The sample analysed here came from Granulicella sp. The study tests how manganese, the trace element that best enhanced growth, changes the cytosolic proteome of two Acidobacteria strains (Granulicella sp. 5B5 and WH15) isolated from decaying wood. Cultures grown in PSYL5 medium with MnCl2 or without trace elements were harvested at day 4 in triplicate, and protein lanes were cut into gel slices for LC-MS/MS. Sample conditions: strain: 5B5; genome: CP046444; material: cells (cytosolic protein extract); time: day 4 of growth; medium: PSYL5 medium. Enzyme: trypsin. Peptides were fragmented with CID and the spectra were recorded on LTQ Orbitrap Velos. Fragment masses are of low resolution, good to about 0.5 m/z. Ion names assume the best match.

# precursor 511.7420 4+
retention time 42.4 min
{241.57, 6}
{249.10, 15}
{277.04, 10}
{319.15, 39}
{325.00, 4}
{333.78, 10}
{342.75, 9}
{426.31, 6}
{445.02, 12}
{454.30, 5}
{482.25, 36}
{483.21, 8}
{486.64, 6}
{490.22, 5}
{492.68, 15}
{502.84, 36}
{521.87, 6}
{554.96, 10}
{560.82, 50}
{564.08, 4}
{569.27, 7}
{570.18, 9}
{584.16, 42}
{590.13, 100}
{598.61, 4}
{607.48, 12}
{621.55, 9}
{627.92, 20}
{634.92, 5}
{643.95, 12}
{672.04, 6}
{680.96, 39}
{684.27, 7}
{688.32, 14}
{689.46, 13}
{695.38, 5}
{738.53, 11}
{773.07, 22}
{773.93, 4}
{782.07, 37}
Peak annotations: 241.57 = y4++ | 249.10 = a2 | 277.04 = b2 | 319.15 = y3 | 342.75 = y6++ | 482.25 = y4 | 483.21 = y4 isotope | 492.68 = b13+++ | 569.27 = y5 | 590.13 = y16+++ | 607.48 = b11++ | 627.92 = y17+++ | 680.96 = b12++ | 684.27 = y6 | 738.53 = b13++ | 773.07 = b14-H2O++ | 782.07 = b14++
First choice: YLTDHGVKPSDFN(+0.98)SYGSR - 0.80
Observed mass: 2042.939 Da